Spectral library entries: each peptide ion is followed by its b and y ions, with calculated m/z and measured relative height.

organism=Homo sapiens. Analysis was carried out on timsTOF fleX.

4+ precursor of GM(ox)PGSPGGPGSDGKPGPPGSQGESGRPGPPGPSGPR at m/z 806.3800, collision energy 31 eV
#1 302.12|70 <b3>
#2 446.17|100 <b5>
#3 657.27|61 <b8>
#4 918.48|40 <y10>
#5 964.47|81 <y21++>
#6 1013.00|89 <y22++>
#7 1676.81|13 <y18>

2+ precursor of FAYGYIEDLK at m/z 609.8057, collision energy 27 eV
#1 382.18|16 <b3>
#2 439.20|17 <b4>
#3 504.27|21 <y4>
#4 617.35|25 <y5>
#5 715.34|4 <b6>
#6 780.41|8 <y6>
#7 837.44|100 <y7>
#8 959.41|16 <b8>
#9 1000.50|27 <y8>
#10 1071.54|33 <y9>

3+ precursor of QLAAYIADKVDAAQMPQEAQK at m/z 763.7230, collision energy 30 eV
#1 242.15|58 <b2>
#2 275.17|44 <y2>
#3 346.21|64 <y3>
#4 480.23|49 <y8++>
#5 537.30|64 <b10++>
#6 547.29|47 <b5>
#7 603.31|38 <y5>
#8 660.37|32 <b6>
#9 665.85|47 <b13++>
#10 700.36|100 <y6>
#11 722.37|44 <y13++>
#12 729.88|16 <b14++>
#13 731.41|44 <b7>
#14 795.40|25 <b15++>
#15 815.40|38 <y15++>
#16 831.40|16 <y7>
#17 871.94|66 <y16++>
#18 953.47|59 <y17++>
#19 959.46|21 <y8>
#20 1008.00|41 <b19++>
#21 1024.51|51 <y19++>
#22 1030.50|34 <y9>
#23 1073.60|19 <b10>
#24 1101.54|32 <y10>
#25 1315.63|18 <y12>
#26 1589.80|28 <b15>

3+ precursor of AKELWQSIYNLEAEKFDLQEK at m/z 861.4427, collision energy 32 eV
#1 329.18|100 <b3>
#2 404.21|59 <y3>
#3 442.27|53 <b4>
#4 454.25|45 <y7++>
#5 517.30|40 <y4>
#6 554.29|43 <y9++>
#7 617.32|70 <b10++>
#8 628.35|40 <b5>
#9 632.33|42 <y5>
#10 756.40|45 <b6>
#11 779.39|35 <y6>
#12 813.90|77 <y13++>
#13 902.47|52 <b15++>
#14 913.96|74 <y15++>
#15 956.52|88 <b8>
#16 977.99|69 <y16++>
#17 1033.52|36 <b17++>
#18 1036.53|31 <y8>
#19 1071.03|34 <y17++>
#20 1090.06|17 <b18++>
#21 1107.57|9 <y9>
#22 1119.58|68 <b9>
#23 1127.57|48 <y18++>
#24 1192.09|61 <y19++>
#25 1233.63|37 <b10>

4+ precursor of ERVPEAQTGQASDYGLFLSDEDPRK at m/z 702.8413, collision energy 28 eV
#1 341.68|54 <b6++>
#2 400.27|50 <y3>
#3 405.71|25 <b7++>
#4 456.23|50 <b8++>
#5 480.24|49 <y8++>
#6 484.74|41 <b9++>
#7 548.77|56 <b10++>
#8 584.29|69 <b11++>
#9 611.31|42 <b5>
#10 644.34|30 <y5>
#11 682.35|15 <b6>
#12 720.36|33 <y12++>
#13 759.36|29 <y6>
#14 810.41|71 <b7>
#15 821.39|52 <y14++>
#16 846.40|100 <y7>
#17 856.91|50 <y15++>
#18 911.46|62 <b8>
#19 920.94|37 <y16++>
#20 949.45|38 <y17++>
#21 999.97|87 <y18++>

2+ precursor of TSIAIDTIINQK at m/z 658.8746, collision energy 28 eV
#1 302.17|37 <b3>
#2 373.21|60 <b4>
#3 389.21|27 <y3>
#4 486.29|27 <b5>
#5 502.30|27 <y4>
#6 601.32|21 <b6>
#7 615.38|12 <y5>
#8 702.37|6 <b7>
#9 716.43|33 <y6>
#10 815.45|18 <b8>
#11 831.46|100 <y7>
#12 928.53|6 <b9>
#13 944.54|34 <y8>
#14 1015.58|59 <y9>
#15 1042.58|6 <b10>
#16 1128.66|14 <y10>
#17 1170.64|2 <b11>

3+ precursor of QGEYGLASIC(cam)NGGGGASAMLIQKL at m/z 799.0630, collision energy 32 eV
#1 501.34|90 <y4>
#2 648.30|72 <b6>
#3 719.34|93 <b7>
#4 816.50|49 <y7>
#5 874.45|34 <y18++>
#6 903.53|86 <y8>
#7 919.45|92 <b9>
#8 1031.59|100 <y10>
#9 1202.66|13 <y13>
#10 1250.55|31 <b12>

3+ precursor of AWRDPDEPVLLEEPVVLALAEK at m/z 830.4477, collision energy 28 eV
#1 347.19|10 <y3>
#2 470.30|91 <y9++>
#3 484.22|44 <b8++>
#4 531.31|36 <y5>
#5 533.75|71 <b9++>
#6 534.82|60 <y10++>
#7 590.29|77 <b10++>
#8 599.34|62 <y11++>
#9 644.40|50 <y6>
#10 646.84|75 <b11++>
#11 655.88|50 <y12++>
#12 711.36|37 <b12++>
#13 712.42|41 <y13++>
#14 775.88|45 <b13++>
#15 810.48|59 <y15++>
#16 824.40|57 <b14++>
#17 842.53|42 <y8>
#18 870.37|44 <b7>
#19 873.94|38 <b15++>
#20 923.47|54 <b16++>
#21 939.59|100 <y9>
#22 980.01|31 <b17++>
#23 1066.50|8 <b9>
#24 1068.63|59 <y10>
#25 1072.08|47 <b19++>
#26 1179.58|47 <b10>
#27 1197.67|20 <y11>
#28 1310.76|20 <y12>
#29 1550.75|41 <b13>

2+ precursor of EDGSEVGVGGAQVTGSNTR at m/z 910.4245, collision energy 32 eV
#1 534.26|88 <y5>
#2 617.24|100 <b6>
#3 635.31|62 <y6>
#4 734.38|73 <y7>
#5 773.33|51 <b8>
#6 830.35|23 <b9>
#7 862.44|61 <y8>
#8 958.41|86 <b11>
#9 990.50|45 <y10>
#10 1047.52|65 <y11>
#11 1146.59|10 <y12>
#12 1203.61|24 <y13>
#13 1645.73|23 <b18>